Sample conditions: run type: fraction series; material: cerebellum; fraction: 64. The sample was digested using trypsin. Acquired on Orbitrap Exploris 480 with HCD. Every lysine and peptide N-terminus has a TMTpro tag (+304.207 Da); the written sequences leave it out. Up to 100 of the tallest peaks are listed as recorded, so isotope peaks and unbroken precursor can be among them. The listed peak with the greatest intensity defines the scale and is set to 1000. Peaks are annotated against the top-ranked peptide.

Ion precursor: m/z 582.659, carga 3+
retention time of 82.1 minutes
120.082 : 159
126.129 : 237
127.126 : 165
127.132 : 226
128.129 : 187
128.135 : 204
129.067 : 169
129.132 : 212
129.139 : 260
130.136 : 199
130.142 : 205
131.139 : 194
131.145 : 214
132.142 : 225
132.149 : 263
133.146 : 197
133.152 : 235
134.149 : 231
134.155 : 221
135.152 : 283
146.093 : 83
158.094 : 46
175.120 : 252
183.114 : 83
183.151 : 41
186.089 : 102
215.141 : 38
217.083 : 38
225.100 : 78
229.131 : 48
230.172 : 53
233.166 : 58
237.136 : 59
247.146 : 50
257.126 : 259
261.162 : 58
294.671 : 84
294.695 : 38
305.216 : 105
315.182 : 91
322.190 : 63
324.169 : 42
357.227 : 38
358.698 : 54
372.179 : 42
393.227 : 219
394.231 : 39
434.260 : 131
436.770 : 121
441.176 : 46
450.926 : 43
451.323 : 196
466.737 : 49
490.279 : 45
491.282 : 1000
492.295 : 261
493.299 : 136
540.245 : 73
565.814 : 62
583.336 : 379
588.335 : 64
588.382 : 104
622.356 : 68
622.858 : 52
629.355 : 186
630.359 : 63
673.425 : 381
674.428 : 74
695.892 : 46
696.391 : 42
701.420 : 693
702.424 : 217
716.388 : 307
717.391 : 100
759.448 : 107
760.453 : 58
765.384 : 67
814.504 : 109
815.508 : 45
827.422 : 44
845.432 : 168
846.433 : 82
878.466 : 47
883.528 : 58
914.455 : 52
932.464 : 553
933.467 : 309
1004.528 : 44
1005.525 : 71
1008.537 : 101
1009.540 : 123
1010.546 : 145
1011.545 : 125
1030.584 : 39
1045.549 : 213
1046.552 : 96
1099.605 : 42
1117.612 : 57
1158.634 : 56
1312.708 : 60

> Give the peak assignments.
  175.120 y1 +R
  322.190 y2 +F
  393.227 y3 +A
  492.295 y4 +V
  629.355 y5 +H
  315.182 y5²⁺
  716.388 y6 +S
  358.698 y6²⁺
  845.432 y7 +E
  932.464 y8 +S
  466.737 y8²⁺
  1045.549 y9 +L
  1158.634 y10 +L
  1312.708 y12 +GP
  434.260 b1 +E
  491.282 b2 +G
  588.335 b3 +P
  701.420 b4 +L
  814.504 b5 +L
  1030.584 b7 +SE
  1117.612 b8 +S
  158.094 y1-NH3
  827.422 y7-H2O
  914.455 y8-H2O
  883.528 b6-H2O
  1099.605 b8-H2O
  673.425 a4
  217.083 internal-SE
  225.100 internal-SH
  237.136 internal-HV
  324.169 internal-SHV
  441.176 internal-SESH
  120.082 immonium F
  305.216 whole tag
  126.129 tag reporter
  127.126 tag reporter
  127.132 tag reporter
  128.129 tag reporter
  128.135 tag reporter
  129.132 tag reporter
  129.139 tag reporter
  130.136 tag reporter
  130.142 tag reporter
  131.139 tag reporter
  131.145 tag reporter
  132.142 tag reporter
  132.149 tag reporter
  133.146 tag reporter
  133.152 tag reporter
  134.149 tag reporter
  134.155 tag reporter
  135.152 tag reporter
  394.231 y3 13C
  493.299 y4 13C
  630.359 y5 13C
  674.428 a4 13C
  702.424 b4 13C
  717.391 y6 13C
  815.508 b5 13C
  846.433 y7 13C
  933.467 y8 13C
  1046.552 y9 13C

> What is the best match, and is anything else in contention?
EGPLLSESHVAFR, probability 0.99

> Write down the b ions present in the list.
b1, b2, b3, b4, b5, b7 and b8.

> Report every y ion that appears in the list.
y1, y2, y3, y4, y5, y6, y7, y8, y9, y10 and y12.

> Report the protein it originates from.
Nuclear receptor subfamily 2 group C member 1 (Nr2c1, Q505F1), residues 352 to 364.

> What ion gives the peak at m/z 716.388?
The m/z 716.388 peak is y6, meaning the last 6 residues (SHVAFR), charge 1+.